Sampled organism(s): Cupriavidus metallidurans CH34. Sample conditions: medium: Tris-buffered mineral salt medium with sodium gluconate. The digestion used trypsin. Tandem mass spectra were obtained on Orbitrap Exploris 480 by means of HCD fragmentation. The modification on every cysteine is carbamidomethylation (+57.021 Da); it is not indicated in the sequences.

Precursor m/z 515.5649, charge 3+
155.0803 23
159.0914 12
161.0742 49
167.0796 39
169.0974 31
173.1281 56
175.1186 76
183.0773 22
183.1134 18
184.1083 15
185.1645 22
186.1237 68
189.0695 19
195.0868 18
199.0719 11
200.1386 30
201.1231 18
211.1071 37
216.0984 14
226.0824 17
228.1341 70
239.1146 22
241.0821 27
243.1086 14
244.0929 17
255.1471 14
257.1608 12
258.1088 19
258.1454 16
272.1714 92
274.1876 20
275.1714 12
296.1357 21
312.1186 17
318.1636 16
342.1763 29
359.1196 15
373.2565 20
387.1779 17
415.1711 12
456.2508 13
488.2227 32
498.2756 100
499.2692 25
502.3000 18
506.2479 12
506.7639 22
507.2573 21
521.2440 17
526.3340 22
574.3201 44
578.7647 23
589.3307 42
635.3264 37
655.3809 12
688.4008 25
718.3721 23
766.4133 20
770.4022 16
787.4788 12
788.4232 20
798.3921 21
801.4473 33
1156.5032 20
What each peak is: 175.1186 is y1; 272.1714 is y2; 498.2756 is y4; 635.3264 is y5; 318.1636 is y5++; 798.3921 is y6; 521.2440 is y8++; 1156.5032 is y9; 578.7647 is y9++; 189.0695 is b2; 255.1471 is y2-NH3; 161.0742 is a2; 359.1196 is int. DNE
Interpretation: GMTVDNEYHPEPR
Reliability: 0.99
Modifications: none | Precursor error: +0.2 ppm | Explained intensity: 29% | Cleavages seen: 8 of 12 | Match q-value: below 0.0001 | Protein match: Nitrite reductase (nirS, Q1LII2) | Taxon: Cupriavidus metallidurans | Precursor neutral mass: 1543.673 Da